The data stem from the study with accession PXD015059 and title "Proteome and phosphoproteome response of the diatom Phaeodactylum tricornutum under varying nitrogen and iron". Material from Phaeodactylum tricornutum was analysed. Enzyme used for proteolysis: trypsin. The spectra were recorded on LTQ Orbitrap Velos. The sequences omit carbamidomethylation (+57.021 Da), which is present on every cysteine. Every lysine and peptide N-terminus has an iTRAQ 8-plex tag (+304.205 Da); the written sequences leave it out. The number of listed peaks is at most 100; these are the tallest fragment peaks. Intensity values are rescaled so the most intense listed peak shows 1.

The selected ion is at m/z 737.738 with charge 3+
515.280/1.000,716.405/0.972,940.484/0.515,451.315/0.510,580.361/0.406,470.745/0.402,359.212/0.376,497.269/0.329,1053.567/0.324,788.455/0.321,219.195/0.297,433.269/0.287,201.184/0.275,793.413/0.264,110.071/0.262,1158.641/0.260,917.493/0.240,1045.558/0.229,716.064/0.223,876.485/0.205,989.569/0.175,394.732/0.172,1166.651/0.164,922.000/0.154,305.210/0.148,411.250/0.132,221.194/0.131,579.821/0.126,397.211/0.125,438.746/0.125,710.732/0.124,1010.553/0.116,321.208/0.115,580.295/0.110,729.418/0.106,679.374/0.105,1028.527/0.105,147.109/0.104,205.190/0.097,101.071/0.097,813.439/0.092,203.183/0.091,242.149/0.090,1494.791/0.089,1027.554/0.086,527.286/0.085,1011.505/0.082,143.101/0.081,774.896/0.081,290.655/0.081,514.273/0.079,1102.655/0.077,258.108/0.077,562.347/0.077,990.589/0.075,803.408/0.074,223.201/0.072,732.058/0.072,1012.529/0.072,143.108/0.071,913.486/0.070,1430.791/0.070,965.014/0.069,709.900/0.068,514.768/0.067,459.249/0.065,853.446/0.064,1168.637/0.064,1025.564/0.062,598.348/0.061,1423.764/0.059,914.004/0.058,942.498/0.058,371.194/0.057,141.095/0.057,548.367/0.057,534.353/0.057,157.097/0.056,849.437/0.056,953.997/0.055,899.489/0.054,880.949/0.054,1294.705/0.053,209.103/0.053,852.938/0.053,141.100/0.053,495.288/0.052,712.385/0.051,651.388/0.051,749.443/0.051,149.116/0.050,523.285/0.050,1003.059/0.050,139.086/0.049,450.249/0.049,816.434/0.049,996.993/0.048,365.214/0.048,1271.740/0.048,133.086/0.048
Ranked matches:
1. QM(ox)VNFILQEAHEK	very high, 99%
Monoisotopic mass: 2210.1979 Da; Share of listed intensity explained: 56%; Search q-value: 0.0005; Protein: Uncharacterized protein (PTTT1_LOCUS41997, A0A8J9STW6); Taxon: Phaeodactylum tricornutum; Order taken from the database: M2-V3
Explained peaks:
451.315	y1
580.361	y2
359.212	y3^2
788.455	y4
394.732	y4^2
917.493	y5
459.249	y5^2
1045.558	y6
523.285	y6^2
1158.641	y7
579.821	y7^2
1271.740	y8
709.900	y9^2
433.269	b1
679.374	b3
793.413	b4
940.484	b5
1053.567	b6
1166.651	b7
1294.705	b8
1423.764	b9
1494.791	b10
816.434	b11^2
880.949	b12^2
562.347	y2-H2O
899.489	y5-H2O
450.249	y5-H2O^2
1027.554	y6-H2O
1028.527	y6-NH3
514.273	y6-H2O^2
514.768	y6-NH3^2
729.418	b4-CH4SO
876.485	b5-CH4SO
989.569	b6-CH4SO
1102.655	b7-CH4SO
1430.791	b10-CH4SO
651.388	a3
716.405	precursor-CH4SO^3
732.058	precursor-NH3^3
209.103	AH internal
242.149	LQ internal
258.108	QE internal
371.194	LQE internal
101.071	imm(Q)
110.071	imm(H)
305.210	whole tag